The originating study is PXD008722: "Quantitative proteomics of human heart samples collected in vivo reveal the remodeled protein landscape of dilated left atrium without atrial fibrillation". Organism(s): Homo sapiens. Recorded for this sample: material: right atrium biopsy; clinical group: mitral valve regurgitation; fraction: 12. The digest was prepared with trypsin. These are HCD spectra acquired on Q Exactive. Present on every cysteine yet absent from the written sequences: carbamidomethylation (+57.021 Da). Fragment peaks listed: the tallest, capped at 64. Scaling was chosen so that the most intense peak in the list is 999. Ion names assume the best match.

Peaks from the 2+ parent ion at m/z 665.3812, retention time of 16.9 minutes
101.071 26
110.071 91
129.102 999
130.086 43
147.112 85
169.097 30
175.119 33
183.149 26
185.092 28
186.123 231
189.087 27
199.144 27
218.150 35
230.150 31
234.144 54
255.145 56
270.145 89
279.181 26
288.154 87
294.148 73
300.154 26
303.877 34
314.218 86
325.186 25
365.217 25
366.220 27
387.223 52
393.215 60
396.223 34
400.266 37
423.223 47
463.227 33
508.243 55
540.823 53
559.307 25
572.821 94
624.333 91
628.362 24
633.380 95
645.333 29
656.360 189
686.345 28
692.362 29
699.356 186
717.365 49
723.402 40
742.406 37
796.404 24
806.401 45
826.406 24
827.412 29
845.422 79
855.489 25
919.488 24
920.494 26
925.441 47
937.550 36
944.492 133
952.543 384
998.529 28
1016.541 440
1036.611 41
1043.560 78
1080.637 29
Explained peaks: 129.102 (y1-H2O); 130.086 (y1-NH3); 147.112 (y1); 169.097 (b2-NH3); 186.123 (b2); 230.150 (y2-CH4SO); 294.148 (y2); 300.154 (internal-ALD); 314.218 (b3); 325.186 (internal-PLN); 393.215 (y3); 396.223 (internal-PLNA); 508.243 (y4); 540.823 (y10-CH4SO^2); 572.821 (y10^2); 624.333 (internal-PLNALD); 628.362 (y11-NH3^2); 633.380 (precursor-CH4SO^2); 692.362 (y6); 742.406 (y7-CH4SO); 806.401 (y7); 855.489 (y8-CH4SO); 919.488 (y8); 920.494 (y8 iso1); 937.550 (b9); 952.543 (y9-CH4SO); 998.529 (y9-H2O); 1016.541 (y9); 1036.611 (b10); 1080.637 (y10-CH4SO)
Ranking: {"GKKPLNALDVM(ox)K": "99%"}
Mods: oxidation on M11; Calculated mass: 1328.7486 Da; Matched intensity: 64%; Bond coverage: 9 of 11; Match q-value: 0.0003; From protein: Synaptopodin-2 (SYNPO2, Q9UMS6); Location: 955-966; Taxon: Homo sapiens